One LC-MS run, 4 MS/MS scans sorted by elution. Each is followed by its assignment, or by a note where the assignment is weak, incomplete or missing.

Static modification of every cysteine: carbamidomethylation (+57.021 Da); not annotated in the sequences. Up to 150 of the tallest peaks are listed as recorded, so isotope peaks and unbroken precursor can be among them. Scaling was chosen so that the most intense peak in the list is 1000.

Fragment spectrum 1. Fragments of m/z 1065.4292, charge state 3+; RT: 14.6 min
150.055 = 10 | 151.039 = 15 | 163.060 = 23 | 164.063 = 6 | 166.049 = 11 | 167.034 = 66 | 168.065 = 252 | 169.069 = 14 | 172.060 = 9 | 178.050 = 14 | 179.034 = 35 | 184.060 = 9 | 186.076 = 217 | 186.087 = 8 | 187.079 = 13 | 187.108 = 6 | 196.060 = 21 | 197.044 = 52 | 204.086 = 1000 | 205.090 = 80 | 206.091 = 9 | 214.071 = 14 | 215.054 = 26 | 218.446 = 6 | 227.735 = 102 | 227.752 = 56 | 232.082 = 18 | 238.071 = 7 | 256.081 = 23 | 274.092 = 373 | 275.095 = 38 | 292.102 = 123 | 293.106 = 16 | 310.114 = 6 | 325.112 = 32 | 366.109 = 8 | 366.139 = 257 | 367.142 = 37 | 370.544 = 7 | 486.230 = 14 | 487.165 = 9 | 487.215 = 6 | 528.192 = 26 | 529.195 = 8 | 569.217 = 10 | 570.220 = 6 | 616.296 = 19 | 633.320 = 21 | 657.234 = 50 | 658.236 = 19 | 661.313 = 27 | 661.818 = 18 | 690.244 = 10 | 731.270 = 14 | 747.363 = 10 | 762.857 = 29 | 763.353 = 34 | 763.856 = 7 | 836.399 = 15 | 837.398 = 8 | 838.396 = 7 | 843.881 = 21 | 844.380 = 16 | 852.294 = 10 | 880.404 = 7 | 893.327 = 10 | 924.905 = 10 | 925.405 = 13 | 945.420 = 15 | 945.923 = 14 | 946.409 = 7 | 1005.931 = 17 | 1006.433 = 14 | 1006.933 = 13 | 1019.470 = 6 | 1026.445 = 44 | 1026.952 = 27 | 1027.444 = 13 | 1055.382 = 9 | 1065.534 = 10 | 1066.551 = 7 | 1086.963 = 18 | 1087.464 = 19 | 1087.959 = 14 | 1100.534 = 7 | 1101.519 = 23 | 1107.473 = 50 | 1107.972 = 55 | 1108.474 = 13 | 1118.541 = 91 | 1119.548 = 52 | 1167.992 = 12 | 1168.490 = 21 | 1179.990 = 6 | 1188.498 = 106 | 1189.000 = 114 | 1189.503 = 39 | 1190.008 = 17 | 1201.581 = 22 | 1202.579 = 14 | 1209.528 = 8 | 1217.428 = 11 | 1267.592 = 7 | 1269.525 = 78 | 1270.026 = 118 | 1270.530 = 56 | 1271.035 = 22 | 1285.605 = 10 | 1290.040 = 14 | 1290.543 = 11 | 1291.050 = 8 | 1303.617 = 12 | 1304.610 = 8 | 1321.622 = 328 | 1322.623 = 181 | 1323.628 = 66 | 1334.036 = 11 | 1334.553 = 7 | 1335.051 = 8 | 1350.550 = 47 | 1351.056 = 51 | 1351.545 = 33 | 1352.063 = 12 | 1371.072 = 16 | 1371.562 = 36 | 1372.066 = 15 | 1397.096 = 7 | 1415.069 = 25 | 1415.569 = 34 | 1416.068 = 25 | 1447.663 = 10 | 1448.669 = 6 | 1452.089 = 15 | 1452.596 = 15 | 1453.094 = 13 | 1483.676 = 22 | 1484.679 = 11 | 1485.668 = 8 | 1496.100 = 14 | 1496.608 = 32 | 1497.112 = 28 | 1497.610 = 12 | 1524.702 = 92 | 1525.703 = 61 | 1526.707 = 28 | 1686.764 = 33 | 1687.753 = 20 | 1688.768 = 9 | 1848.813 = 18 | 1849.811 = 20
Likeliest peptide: VSGQNPTSSN(+2075.73)K
Confidence in the match: fairly high, 90%
Mass error: -0.1 ppm | Neutral mass: 3193.266 Da
Marked peaks: 633.320 y6, 747.363 y7, 486.230 b5, 616.296 y6-NH3, 168.065 ox HexNAc-2H2O, 186.076 ox HexNAc-H2O, 204.086 ox HexNAc, 274.092 ox NeuAc-H2O, 292.102 ox NeuAc, 366.139 ox HexHexNAc, 528.192 ox Hex2HexNAc, 657.234 ox HexHexNAcNeuAc, 661.313 Y1²⁺, 762.857 Y2²⁺, 843.881 Y3²⁺, 1005.931 Y5²⁺, 1118.541 Y0, 1321.622 Y1, 1524.702 Y2, 1686.764 Y3, 1848.813 Y4, 186.087 internal GQ, 487.215 internal PTSSN, 169.069 ox HexNAc-2H2O iso1, 187.079 ox HexNAc-H2O iso1, 205.090 ox HexNAc iso1, 206.091 ox HexNAc iso2, 275.095 ox NeuAc-H2O iso1, 293.106 ox NeuAc iso1, 367.142 ox HexHexNAc iso1, 529.195 ox Hex2HexNAc iso1, 658.236 ox HexHexNAcNeuAc iso1, 661.818 Y1²⁺ iso1, 763.353 Y2²⁺ iso1, 763.856 Y2²⁺ iso2, 844.380 Y3²⁺ iso1, 1006.433 Y5²⁺ iso1, 1006.933 Y5²⁺ iso2, 1119.548 Y0 iso1, 1322.623 Y1 iso1, 1323.628 Y1 iso2, 1525.703 Y2 iso1, 1526.707 Y2 iso2, 1687.753 Y3 iso1, 1688.768 Y3 iso2, 1849.811 Y4 iso1

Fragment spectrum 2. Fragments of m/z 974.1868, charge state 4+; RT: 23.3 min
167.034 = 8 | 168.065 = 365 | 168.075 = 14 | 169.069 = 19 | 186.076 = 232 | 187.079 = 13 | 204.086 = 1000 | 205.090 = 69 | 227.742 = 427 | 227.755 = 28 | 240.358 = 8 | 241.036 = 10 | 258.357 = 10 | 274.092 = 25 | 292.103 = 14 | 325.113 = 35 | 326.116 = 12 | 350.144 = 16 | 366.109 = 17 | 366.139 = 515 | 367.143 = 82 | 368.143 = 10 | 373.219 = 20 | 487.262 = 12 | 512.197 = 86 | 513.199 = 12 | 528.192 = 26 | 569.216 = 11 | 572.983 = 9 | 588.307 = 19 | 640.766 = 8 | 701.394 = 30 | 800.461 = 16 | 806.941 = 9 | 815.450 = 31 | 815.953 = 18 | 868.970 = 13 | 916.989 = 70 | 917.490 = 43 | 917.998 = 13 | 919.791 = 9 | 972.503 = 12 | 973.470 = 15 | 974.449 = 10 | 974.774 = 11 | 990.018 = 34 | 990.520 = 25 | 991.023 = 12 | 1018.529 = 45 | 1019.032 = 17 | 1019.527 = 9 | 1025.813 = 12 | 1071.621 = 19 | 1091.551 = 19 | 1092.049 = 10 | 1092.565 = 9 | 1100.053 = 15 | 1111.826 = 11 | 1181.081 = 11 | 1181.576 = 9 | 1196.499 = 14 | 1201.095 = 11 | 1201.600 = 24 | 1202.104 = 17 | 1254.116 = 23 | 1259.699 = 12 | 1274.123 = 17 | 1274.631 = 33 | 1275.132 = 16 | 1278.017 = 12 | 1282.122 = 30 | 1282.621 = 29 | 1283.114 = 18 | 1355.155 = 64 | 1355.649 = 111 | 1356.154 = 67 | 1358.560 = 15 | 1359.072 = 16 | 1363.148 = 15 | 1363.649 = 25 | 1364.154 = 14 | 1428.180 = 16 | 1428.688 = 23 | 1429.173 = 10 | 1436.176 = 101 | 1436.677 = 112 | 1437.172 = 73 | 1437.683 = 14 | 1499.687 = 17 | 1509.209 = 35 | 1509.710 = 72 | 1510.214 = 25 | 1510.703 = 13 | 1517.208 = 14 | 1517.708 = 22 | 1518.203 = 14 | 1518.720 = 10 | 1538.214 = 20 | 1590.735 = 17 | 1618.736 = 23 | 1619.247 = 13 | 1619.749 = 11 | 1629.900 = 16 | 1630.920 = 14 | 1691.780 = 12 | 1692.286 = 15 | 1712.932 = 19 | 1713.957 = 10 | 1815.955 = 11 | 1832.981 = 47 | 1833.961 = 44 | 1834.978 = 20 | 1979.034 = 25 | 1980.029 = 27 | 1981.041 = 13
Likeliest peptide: GKAN(+2262.81)STGTLVITNPTR isolated at M+1
Confidence in the match: fairly high, 90%
Neutral mass: 3892.718 Da (M+1 peak)
Marked peaks: 373.219 y3, 487.262 y4, 588.307 y5, 701.394 y6, 800.461 y7, 1071.621 y10, 1259.699 y12, 168.065 ox HexNAc-2H2O, 186.076 ox HexNAc-H2O, 204.086 ox HexNAc, 274.092 ox NeuAc-H2O, 292.103 ox NeuAc, 366.139 ox HexHexNAc, 512.197 ox HexHexNAcFuc, 528.192 ox Hex2HexNAc, 815.450 Y0²⁺, 916.989 Y1²⁺, 990.018 Y1+Fuc²⁺, 1018.529 Y2²⁺, 1091.551 Y2+Fuc²⁺, 1629.900 Y0, 1832.981 Y1, 1979.034 Y1+Fuc, 169.069 ox HexNAc-2H2O iso1, 187.079 ox HexNAc-H2O iso1, 205.090 ox HexNAc iso1, 367.143 ox HexHexNAc iso1, 368.143 ox HexHexNAc iso2, 513.199 ox HexHexNAcFuc iso1, 815.953 Y0²⁺ iso1, 917.490 Y1²⁺ iso1, 917.998 Y1²⁺ iso2, 990.520 Y1+Fuc²⁺ iso1, 991.023 Y1+Fuc²⁺ iso2, 1019.032 Y2²⁺ iso1, 1019.527 Y2²⁺ iso2, 1092.049 Y2+Fuc²⁺ iso1, 1980.029 Y1+Fuc iso1, 1981.041 Y1+Fuc iso2

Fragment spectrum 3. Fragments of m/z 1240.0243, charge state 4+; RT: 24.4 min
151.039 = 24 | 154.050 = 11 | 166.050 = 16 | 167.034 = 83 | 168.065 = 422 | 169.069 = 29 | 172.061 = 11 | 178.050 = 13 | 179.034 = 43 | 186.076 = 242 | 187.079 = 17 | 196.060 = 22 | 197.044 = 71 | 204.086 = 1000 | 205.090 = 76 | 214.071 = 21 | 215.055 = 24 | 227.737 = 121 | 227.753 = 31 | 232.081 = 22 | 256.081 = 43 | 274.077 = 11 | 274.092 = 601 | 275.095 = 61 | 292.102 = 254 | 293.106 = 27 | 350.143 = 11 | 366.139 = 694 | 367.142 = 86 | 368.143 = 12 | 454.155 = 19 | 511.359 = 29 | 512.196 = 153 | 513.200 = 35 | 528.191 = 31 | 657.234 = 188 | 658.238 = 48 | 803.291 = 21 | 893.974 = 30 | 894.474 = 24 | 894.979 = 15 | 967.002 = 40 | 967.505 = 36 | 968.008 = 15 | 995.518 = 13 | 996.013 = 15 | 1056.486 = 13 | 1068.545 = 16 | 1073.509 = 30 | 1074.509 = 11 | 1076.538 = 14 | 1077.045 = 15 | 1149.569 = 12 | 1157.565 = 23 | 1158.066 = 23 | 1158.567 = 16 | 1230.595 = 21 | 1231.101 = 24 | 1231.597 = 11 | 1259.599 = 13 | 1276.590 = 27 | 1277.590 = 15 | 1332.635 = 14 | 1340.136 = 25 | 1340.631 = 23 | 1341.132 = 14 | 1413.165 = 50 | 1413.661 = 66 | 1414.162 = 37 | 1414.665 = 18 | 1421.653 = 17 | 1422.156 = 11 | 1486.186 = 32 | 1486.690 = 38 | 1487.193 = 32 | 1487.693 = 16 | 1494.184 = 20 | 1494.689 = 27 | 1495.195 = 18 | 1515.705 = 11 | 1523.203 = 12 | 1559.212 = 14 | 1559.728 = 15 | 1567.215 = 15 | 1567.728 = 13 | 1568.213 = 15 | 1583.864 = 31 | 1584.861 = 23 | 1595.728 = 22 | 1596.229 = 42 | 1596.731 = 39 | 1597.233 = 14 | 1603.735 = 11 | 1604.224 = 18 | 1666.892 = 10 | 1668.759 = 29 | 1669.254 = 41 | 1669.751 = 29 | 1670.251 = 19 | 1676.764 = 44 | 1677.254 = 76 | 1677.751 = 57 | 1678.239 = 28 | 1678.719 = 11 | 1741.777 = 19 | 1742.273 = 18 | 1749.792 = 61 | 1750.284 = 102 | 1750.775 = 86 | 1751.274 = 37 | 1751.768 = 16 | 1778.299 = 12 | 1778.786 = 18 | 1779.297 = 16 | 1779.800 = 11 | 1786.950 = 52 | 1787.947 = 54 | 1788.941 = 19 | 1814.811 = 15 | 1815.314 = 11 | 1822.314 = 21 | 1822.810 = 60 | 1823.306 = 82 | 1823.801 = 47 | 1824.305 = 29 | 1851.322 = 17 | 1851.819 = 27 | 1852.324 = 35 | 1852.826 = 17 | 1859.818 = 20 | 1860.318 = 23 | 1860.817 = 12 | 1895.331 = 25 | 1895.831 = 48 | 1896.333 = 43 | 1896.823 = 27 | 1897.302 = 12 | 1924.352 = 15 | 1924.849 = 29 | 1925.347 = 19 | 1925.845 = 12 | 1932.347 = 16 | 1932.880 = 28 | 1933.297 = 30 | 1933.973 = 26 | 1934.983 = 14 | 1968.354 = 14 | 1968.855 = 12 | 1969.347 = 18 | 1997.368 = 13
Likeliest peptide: unknown
Neutral mass: 4956.068 Da

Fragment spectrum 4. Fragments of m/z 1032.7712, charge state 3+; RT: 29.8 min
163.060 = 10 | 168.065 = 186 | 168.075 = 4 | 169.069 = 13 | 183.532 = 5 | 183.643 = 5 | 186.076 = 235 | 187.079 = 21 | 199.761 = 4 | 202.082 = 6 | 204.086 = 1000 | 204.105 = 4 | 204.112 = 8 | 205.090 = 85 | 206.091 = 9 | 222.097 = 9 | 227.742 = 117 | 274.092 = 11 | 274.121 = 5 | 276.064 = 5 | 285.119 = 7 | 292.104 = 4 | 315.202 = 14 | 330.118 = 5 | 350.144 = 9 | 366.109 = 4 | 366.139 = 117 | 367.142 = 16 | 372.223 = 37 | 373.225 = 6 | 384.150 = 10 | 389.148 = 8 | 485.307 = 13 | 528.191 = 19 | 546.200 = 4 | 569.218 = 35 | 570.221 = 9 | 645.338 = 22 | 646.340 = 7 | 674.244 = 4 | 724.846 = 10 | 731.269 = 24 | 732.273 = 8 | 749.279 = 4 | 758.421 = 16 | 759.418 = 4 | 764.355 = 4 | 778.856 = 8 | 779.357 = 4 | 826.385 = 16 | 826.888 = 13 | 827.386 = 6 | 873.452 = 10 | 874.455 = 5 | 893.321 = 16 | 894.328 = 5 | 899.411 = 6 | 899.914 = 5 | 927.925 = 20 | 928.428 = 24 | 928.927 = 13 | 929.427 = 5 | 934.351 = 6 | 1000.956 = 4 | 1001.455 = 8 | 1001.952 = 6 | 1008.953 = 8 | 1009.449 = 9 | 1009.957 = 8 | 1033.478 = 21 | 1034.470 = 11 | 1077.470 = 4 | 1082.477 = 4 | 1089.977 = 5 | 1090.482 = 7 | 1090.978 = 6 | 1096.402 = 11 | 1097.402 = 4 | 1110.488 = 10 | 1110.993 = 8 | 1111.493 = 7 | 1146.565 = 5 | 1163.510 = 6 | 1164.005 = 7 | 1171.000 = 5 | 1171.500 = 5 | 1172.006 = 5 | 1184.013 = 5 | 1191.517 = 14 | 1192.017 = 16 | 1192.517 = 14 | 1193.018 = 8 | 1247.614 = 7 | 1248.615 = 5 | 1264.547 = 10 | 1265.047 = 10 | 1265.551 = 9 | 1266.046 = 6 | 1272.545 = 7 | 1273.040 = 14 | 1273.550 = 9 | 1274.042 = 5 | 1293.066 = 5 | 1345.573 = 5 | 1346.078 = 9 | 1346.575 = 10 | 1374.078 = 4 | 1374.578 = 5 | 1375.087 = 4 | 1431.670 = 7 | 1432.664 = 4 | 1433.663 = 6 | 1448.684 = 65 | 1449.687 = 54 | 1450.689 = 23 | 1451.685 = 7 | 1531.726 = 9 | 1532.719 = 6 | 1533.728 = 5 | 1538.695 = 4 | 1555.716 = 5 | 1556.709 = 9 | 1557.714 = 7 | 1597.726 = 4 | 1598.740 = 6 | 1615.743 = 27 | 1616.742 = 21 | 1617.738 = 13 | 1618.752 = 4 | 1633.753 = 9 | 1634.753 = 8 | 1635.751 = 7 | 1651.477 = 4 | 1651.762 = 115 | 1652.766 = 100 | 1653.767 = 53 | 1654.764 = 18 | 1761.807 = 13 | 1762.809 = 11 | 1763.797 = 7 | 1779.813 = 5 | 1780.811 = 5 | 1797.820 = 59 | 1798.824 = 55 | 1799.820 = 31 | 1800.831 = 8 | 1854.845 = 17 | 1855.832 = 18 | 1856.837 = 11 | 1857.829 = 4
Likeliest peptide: N(+1647.61)STLCDLCIGPAK
Confidence in the match: fairly high, 90%
Mass error: -0.5 ppm | Neutral mass: 3095.292 Da
Marked peaks: 315.202 y3, 372.223 y4, 485.307 y5, 645.338 y6, 758.421 y7, 168.065 ox HexNAc-2H2O, 186.076 ox HexNAc-H2O, 204.086 ox HexNAc, 366.139 ox HexHexNAc, 528.191 ox Hex2HexNAc, 826.385 Y1²⁺, 927.925 Y2²⁺, 1448.684 Y0, 1651.762 Y1, 1797.820 Y1+Fuc, 1854.845 Y2, 274.121 internal LC, 276.064 internal CD, 389.148 internal LCD, 169.069 ox HexNAc-2H2O iso1, 187.079 ox HexNAc-H2O iso1, 205.090 ox HexNAc iso1, 206.091 ox HexNAc iso2, 367.142 ox HexHexNAc iso1, 373.225 y4 iso1, 646.340 y6 iso1, 759.418 y7 iso1, 826.888 Y1²⁺ iso1, 827.386 Y1²⁺ iso2, 928.428 Y2²⁺ iso1, 928.927 Y2²⁺ iso2, 929.427 Y2²⁺ iso3, 1449.687 Y0 iso1, 1450.689 Y0 iso2, 1451.685 Y0 iso3, 1652.766 Y1 iso1, 1653.767 Y1 iso2, 1654.764 Y1 iso3, 1798.824 Y1+Fuc iso1, 1799.820 Y1+Fuc iso2, 1800.831 Y1+Fuc iso3

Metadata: The digestion used trypsin. The method of fragmentation was HCD.